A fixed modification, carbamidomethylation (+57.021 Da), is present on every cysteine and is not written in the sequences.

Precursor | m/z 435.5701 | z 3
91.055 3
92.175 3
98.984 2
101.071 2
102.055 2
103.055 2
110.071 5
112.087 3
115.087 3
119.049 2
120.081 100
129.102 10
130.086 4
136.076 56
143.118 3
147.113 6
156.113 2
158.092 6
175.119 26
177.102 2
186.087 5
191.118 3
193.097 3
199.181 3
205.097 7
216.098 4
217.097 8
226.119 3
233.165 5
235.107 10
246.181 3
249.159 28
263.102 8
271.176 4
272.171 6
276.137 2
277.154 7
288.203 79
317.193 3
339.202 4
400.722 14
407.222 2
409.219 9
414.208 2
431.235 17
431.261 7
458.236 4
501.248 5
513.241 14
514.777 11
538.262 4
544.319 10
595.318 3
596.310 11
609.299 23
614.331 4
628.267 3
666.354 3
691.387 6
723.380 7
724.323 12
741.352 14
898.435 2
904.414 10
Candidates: {"IYIDGSRPDIR": "99%"}
PTMs: none
Precursor mass error: +0.0 ppm
Matched intensity: 39%
Backbone bonds with an ion: 6 of 10
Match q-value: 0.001
Protein's organism: Aliivibrio salmonicida
Measured neutral mass: 1303.688 Da
Ions assigned:
175.119  y1 +R
288.203  y2 +I
400.722  y7++
458.236  y8++ +D
514.777  y9++ +I
596.310  y10++ +Y
277.154  b2 +IY
158.092  y1-NH3
271.176  y2-NH3
898.435  y8-NH3
249.159  a2
112.087  Imm-R-NH3
136.076  Imm-Y

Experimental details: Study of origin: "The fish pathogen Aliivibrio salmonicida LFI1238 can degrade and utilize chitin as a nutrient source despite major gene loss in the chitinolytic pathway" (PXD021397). The sample is from Aliivibrio salmonicida LFI1238. The sample: strain: LFI1238; medium: minimal medium with 1% beta-chitin as sole carbon source; time: mid-exponential phase. Protease used: trypsin. Instrument and fragmentation method: Q Exactive, HCD.